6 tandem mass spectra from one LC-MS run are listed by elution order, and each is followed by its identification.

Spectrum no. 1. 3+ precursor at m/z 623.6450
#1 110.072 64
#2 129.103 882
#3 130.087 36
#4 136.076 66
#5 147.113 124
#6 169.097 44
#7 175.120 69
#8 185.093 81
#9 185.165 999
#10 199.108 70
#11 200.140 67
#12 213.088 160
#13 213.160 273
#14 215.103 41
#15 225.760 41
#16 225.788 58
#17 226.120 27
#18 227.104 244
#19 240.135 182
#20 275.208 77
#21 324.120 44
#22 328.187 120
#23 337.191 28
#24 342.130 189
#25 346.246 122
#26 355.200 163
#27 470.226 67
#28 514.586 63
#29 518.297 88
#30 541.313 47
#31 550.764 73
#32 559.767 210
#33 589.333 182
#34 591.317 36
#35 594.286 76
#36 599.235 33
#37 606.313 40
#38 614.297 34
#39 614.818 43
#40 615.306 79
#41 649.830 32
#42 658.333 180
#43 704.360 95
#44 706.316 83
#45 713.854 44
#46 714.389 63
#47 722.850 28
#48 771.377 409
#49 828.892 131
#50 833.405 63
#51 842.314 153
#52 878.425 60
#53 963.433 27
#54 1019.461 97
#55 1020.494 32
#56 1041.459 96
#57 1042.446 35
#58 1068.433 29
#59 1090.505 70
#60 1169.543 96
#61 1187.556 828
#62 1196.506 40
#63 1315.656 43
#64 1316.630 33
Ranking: {"IVDPEKPAGEEDAGDAKK": "confident"}
Error: -1.7 ppm
Intensity explained: 79%
Peak labels: 129.103 -> y1-H2O; 130.087 -> y1-NH3; 147.113 -> y1; 169.097 -> int. PA; 185.093 -> int. DP-CO; 185.165 -> a2; 199.108 -> int. PE-CO; 200.140 -> int. AK; 213.088 -> int. DP; 213.160 -> b2; 215.103 -> int. VD; 226.120 -> int. PAG; 227.104 -> int. PE; 275.208 -> y2; 324.120 -> int. DPE-H2O; 328.187 -> b3; 337.191 -> int. PEK-H2O; 342.130 -> int. DPE; 346.246 -> y3; 355.200 -> int. PEK; 470.226 -> int. DPEK; 514.586 -> y15+++; 518.297 -> y5; 589.333 -> y6; 594.286 -> y12++; 599.235 -> int. PAGEED; 658.333 -> y13++; 704.360 -> y7; 713.854 -> y14-H2O++; 722.850 -> y14++; 771.377 -> y15++; 828.892 -> y16++; 833.405 -> y8; 878.425 -> y17++; 1019.461 -> y10; 1090.505 -> y11; 1169.543 -> y12-H2O; 1187.556 -> y12; 1315.656 -> y13

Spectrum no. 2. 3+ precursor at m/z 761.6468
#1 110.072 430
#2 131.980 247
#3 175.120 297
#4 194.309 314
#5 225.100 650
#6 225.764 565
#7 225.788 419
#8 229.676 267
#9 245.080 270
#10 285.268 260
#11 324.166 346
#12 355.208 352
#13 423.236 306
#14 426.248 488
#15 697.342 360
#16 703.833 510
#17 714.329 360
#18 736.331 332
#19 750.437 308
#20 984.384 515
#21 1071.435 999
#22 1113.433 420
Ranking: {"SHVVDESDDEVGDDENDAHAK": "probable"}
Error: -0.9 ppm
Intensity explained: 54%
Peak labels: 110.072 -> immonium H; 225.100 -> b2; 324.166 -> b3; 355.208 -> y3; 423.236 -> b4; 426.248 -> y4; 736.331 -> b7-H2O; 984.384 -> b9; 1071.435 -> y10; 1113.433 -> b10

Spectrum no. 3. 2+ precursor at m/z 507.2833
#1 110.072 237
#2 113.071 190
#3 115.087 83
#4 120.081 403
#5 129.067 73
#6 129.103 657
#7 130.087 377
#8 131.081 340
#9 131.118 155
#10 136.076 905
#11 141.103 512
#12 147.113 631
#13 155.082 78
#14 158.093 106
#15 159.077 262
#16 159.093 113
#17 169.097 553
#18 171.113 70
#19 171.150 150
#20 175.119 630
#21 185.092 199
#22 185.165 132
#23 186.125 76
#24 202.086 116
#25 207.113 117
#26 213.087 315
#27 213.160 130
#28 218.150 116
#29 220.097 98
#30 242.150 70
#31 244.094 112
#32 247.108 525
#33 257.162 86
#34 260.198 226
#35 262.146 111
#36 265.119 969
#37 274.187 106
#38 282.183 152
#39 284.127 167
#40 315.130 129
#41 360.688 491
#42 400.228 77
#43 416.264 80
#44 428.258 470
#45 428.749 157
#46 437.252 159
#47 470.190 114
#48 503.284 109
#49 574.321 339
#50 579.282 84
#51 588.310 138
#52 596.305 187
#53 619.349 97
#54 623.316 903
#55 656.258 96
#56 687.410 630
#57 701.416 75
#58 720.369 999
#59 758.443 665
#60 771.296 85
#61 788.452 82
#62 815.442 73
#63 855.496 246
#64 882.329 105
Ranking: {"GTPALANEIK": "confident"}
Error: -3.2 ppm
Intensity explained: 29%
Peak labels: 129.103 -> y1-H2O; 130.087 -> y1-NH3; 131.081 -> a2; 147.113 -> y1; 159.077 -> b2; 260.198 -> y2; 282.183 -> int. PAL; 315.130 -> int. ANE; 503.284 -> y4; 574.321 -> y5; 596.305 -> int. PALANE; 687.410 -> y6; 758.443 -> y7; 855.496 -> y8

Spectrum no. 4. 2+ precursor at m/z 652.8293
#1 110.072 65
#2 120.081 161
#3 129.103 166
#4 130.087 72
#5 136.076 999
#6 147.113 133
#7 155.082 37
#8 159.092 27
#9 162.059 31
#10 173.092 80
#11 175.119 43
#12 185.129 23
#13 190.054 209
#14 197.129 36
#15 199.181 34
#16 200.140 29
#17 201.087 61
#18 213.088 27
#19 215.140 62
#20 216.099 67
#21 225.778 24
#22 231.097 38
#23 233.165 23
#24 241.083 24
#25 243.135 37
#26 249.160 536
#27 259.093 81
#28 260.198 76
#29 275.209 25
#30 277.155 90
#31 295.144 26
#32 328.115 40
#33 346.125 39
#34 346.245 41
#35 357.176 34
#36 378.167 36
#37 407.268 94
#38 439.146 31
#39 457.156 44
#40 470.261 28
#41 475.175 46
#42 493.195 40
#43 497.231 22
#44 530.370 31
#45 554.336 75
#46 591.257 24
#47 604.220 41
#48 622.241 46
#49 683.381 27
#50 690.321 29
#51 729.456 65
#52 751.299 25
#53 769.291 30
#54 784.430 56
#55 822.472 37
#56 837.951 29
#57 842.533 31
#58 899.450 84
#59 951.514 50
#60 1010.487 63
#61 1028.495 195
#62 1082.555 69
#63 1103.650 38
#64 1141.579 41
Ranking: {"YLEDTEFFLK": "probable"}
Error: +8.0 ppm
Intensity explained: 65%
Peak labels: 120.081 -> immonium F; 129.103 -> y1-H2O; 130.087 -> y1-NH3; 136.076 -> immonium Y; 147.113 -> y1; 213.088 -> int. TE-H2O; 215.140 -> int. LE-CO; 231.097 -> int. TE; 243.135 -> int. LE; 249.160 -> a2; 260.198 -> y2; 277.155 -> b2; 295.144 -> int. FF; 328.115 -> int. EDT-H2O; 346.125 -> int. EDT; 378.167 -> int. TEF; 407.268 -> y3; 493.195 -> int. DTEF; 554.336 -> y4; 683.381 -> y5; 784.430 -> y6; 899.450 -> y7; 1010.487 -> y8-H2O; 1028.495 -> y8; 1141.579 -> y9

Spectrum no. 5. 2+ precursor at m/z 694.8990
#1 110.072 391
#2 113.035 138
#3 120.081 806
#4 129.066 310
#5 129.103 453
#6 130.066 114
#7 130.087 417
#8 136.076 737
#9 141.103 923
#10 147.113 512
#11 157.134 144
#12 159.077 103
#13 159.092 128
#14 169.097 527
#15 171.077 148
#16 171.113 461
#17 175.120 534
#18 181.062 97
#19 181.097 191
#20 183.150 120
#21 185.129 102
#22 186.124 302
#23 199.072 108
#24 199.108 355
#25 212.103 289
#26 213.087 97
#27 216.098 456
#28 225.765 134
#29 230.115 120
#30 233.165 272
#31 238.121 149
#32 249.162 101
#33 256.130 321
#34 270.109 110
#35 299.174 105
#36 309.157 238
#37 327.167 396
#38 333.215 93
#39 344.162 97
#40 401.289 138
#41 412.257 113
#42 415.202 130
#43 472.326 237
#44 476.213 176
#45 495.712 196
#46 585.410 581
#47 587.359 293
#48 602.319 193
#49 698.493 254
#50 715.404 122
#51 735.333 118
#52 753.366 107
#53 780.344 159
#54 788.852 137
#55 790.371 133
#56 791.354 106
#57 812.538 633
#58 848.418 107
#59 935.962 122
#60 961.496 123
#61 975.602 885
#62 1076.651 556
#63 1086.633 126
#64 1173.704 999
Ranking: {"TNPTYNILALLR": "confident"}
Error: +0.8 ppm
Intensity explained: 38%
Peak labels: 136.076 -> immonium Y; 175.120 -> y1; 199.072 -> b2-NH3; 216.098 -> b2; 401.289 -> y3; 412.257 -> int. NILA; 472.326 -> y4; 476.213 -> int. NPTY; 585.410 -> y5; 587.359 -> y10++; 698.493 -> y6; 812.538 -> y7; 975.602 -> y8; 1076.651 -> y9; 1173.704 -> y10

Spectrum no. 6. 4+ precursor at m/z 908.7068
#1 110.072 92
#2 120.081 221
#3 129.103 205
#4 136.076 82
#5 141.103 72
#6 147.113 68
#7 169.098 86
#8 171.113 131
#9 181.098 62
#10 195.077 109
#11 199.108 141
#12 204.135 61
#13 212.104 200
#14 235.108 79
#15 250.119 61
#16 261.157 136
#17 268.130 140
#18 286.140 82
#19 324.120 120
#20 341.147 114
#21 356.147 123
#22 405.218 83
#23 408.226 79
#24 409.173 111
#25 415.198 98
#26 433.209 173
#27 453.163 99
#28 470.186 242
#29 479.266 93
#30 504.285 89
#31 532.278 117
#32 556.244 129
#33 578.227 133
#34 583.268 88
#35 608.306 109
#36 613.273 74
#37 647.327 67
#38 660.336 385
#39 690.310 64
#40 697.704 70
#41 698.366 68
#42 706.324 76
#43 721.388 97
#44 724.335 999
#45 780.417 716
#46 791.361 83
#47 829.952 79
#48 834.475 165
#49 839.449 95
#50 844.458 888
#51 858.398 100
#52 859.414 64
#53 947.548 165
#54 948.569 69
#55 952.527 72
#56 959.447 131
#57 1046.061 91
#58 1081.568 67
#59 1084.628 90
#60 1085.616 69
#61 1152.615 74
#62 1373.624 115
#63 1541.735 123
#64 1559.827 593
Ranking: {"NPEEITGPYKEDPAPTSFVPGASYHLLIEAFGGK": "confident"}
Error: +2.7 ppm
Intensity explained: 59%
Peak labels: 110.072 -> immonium H; 120.081 -> immonium F; 129.103 -> y1-H2O; 136.076 -> immonium Y; 141.103 -> int. PA-CO; 147.113 -> y1; 169.098 -> int. PA; 171.113 -> int. PT-CO; 181.098 -> int. PT-H2O; 195.077 -> b2-NH3; 199.108 -> int. PT; 204.135 -> y2; 212.104 -> b2; 235.108 -> int. SF; 261.157 -> y3; 268.130 -> int. PTS-H2O; 286.140 -> int. PTS; 324.120 -> b3-NH3; 341.147 -> b3; 356.147 -> int. PEE; 408.226 -> y4; 433.209 -> int. PTSF; 453.163 -> b4-NH3; 470.186 -> b4; 479.266 -> y5; 532.278 -> int. PTSFV; 583.268 -> b5; 608.306 -> y6; 613.273 -> int. PGASYH; 697.704 -> y20+++; 721.388 -> y7; 780.417 -> y15++; 829.952 -> y16++; 834.475 -> y8; 947.548 -> y9; 1046.061 -> y20++; 1081.568 -> y21++; 1084.628 -> y10; 1373.624 -> b12; 1541.735 -> b14; 1559.827 -> y15

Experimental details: Digestion of the proteins employed trypsin. The experiment used HCD for fragmentation.